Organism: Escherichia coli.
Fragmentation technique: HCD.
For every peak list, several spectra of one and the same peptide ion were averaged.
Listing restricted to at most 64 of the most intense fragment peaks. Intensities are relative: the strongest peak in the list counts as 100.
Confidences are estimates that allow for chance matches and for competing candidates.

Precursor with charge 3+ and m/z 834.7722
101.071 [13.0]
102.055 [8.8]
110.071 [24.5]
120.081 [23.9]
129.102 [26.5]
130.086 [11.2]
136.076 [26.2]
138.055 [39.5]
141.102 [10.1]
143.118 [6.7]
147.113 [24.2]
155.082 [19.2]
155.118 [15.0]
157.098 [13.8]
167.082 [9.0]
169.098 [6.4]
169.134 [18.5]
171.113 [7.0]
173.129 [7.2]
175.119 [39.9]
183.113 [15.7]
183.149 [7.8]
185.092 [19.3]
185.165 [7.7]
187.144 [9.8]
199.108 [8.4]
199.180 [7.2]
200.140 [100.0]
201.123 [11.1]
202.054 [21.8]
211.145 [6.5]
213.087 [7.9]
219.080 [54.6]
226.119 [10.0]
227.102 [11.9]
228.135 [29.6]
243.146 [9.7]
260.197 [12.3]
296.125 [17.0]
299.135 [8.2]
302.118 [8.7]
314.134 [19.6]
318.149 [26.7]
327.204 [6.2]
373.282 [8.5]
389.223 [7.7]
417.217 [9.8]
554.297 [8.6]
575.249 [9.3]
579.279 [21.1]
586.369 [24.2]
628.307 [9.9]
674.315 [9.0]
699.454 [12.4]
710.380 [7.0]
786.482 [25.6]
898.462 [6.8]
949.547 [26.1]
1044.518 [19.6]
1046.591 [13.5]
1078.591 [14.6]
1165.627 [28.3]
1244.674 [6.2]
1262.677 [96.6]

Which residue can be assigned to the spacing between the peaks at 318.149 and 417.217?
The residue mass of valine (V) is 99.068, which matches the gap of 99.068.

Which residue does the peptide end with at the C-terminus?
R = arginine.

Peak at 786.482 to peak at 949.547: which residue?
The observed gap, 163.065, agrees with the residue mass of tyrosine (Y), 163.063.

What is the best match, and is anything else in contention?
* AM[Oxidation]VVNKPSSGGPVPSEYSLGQIIR (confidence 99%)

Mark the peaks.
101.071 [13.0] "imm(Q)"
102.055 [8.8] "imm(E)"
110.071 [24.5] "unassigned"
120.081 [23.9] "unassigned"
129.102 [26.5] "unassigned"
130.086 [11.2] "unassigned"
136.076 [26.2] "imm(Y)"
138.055 [39.5] "unassigned"
141.102 [10.1] "unassigned"
143.118 [6.7] "unassigned"
147.113 [24.2] "unassigned"
155.082 [19.2] "b2-CH4SO"
155.118 [15.0] "unassigned"
157.098 [13.8] "unassigned"
167.082 [9.0] "unassigned"
169.098 [6.4] "unassigned"
169.134 [18.5] "unassigned"
171.113 [7.0] "unassigned"
173.129 [7.2] "unassigned"
175.119 [39.9] "y1"
183.113 [15.7] "unassigned"
183.149 [7.8] "unassigned"
185.092 [19.3] "unassigned"
185.165 [7.7] "unassigned"
187.144 [9.8] "unassigned"
199.108 [8.4] "unassigned"
199.180 [7.2] "unassigned"
200.140 [100.0] "unassigned"
201.123 [11.1] "unassigned"
202.054 [21.8] "unassigned"
211.145 [6.5] "unassigned"
213.087 [7.9] "unassigned"
219.080 [54.6] "b2"
226.119 [10.0] "unassigned"
227.102 [11.9] "unassigned"
228.135 [29.6] "unassigned"
243.146 [9.7] "unassigned"
260.197 [12.3] "unassigned"
296.125 [17.0] "int(PSE-H2O)"
299.135 [8.2] "int(SGGP)"
302.118 [8.7] "unassigned"
314.134 [19.6] "int(PSE)"
318.149 [26.7] "b3"
327.204 [6.2] "unassigned"
373.282 [8.5] "unassigned"
389.223 [7.7] "a4"
417.217 [9.8] "b4"
554.297 [8.6] "unassigned"
575.249 [9.3] "unassigned"
579.279 [21.1] "unassigned"
586.369 [24.2] "y5"
628.307 [9.9] "unassigned"
674.315 [9.0] "unassigned"
699.454 [12.4] "y6"
710.380 [7.0] "unassigned"
786.482 [25.6] "y7"
898.462 [6.8] "unassigned"
949.547 [26.1] "y8"
1044.518 [19.6] "b11"
1046.591 [13.5] "unassigned"
1078.591 [14.6] "y9"
1165.627 [28.3] "y10"
1244.674 [6.2] "y11-H2O"
1262.677 [96.6] "y11"

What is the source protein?
Glycolate permease GlcA (glcA, Q46839), residues 286 to 309.